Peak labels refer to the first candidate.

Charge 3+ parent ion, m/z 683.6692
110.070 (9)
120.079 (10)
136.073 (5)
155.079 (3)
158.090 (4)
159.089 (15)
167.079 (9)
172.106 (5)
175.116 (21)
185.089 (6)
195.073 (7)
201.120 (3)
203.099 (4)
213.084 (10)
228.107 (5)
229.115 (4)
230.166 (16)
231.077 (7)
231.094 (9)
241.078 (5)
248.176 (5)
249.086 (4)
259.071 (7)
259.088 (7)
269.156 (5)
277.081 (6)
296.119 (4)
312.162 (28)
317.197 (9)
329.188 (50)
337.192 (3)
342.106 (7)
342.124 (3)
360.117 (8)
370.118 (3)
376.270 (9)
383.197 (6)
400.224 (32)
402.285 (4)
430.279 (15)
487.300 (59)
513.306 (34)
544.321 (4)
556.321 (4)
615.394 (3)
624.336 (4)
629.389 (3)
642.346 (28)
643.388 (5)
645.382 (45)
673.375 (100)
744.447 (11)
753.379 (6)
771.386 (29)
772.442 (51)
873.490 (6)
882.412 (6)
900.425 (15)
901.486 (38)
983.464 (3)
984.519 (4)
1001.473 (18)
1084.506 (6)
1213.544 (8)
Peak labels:
mz,ion
175.116,y1 +R
329.188,y3 +PG
400.224,y4 +A
513.306,y5 +L
642.346,y6 +E
771.386,y7 +E
900.425,y8 +E
1001.473,y9 +T
317.197,b1 +(+229.16)-S
430.279,b2 +L
487.300,b3 +G
673.375,b4 +W
772.442,b5 +V
901.486,b6 +E
158.090,y1-NH3
312.162,y3-NH3
383.197,y4-NH3
624.336,y6-H2O
753.379,y7-H2O
882.412,y8-H2O
983.464,y9-H2O
1084.506,y10-CH4SO
1213.544,y11-CH4SO
984.519,b7-CH4SO
402.285,a2
645.382,a4
744.447,a5
873.490,a6
155.079,internal PG
201.120,internal VE-CO
203.099,internal TE-CO
213.084,internal TE-H2O
229.115,internal VE
231.077,internal M(+15.99)T-H2O
231.094,internal TE
241.078,internal EE-H2O
249.086,internal M(+15.99)T
259.071,internal EM(+15.99)-H2O
259.088,internal EE
277.081,internal EM(+15.99)
159.089,imm W
230.166,tag ion
Call: (+229.16)-SLGWVEM(+15.99)TEEELAPGR
Confidence in the match: 99%
Other contenders: none close
Mods: a TMT 6/10/11-plex tag on the N-terminus and oxidation on M7 | Molecular formula: C86[13C]4H142N21[15N]O30S | Explained intensity: 86% | Backbone bonds with an ion: 14 of 15 | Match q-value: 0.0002 | Protein match: Amyloid beta precursor protein binding family B member 1 (Apbb1, Q9QXJ1) | Measured neutral mass: 2047.986 Da

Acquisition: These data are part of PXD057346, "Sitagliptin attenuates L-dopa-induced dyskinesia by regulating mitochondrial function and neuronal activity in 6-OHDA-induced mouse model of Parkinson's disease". The sample originates from Mus musculus. Conditions of this sample: run type: fraction series; material: striatum; mixed conditions: vehicle + L-dopa and sitagliptin + L-dopa; fraction: fraction 07. The peptides result from digestion with trypsin. Fragment spectra were generated by HCD and measured on Orbitrap Exploris 240.